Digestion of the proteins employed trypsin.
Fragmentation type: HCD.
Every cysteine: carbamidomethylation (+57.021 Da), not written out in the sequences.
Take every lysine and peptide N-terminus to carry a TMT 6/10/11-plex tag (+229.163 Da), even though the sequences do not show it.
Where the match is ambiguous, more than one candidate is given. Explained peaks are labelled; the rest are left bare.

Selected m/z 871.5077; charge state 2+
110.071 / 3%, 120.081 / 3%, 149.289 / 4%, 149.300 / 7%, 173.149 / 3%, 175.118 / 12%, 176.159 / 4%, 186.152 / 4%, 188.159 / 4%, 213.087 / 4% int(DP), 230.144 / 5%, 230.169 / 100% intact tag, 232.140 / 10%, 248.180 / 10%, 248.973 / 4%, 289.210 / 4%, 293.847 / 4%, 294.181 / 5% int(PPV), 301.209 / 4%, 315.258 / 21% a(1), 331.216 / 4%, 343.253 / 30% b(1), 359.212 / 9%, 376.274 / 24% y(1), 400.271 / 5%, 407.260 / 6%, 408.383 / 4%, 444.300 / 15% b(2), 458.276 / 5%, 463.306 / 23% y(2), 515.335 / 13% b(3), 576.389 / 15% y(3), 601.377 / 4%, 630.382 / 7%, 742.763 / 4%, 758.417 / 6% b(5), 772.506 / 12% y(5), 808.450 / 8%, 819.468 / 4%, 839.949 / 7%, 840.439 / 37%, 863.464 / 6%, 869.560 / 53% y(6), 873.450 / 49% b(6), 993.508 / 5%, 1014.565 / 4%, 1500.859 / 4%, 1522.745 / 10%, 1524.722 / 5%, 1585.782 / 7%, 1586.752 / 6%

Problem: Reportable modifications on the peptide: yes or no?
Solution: Modifications to report: none.

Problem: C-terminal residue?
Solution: K (lysine).

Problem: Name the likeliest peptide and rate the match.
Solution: {"ITANEDPPVISK": 0.99}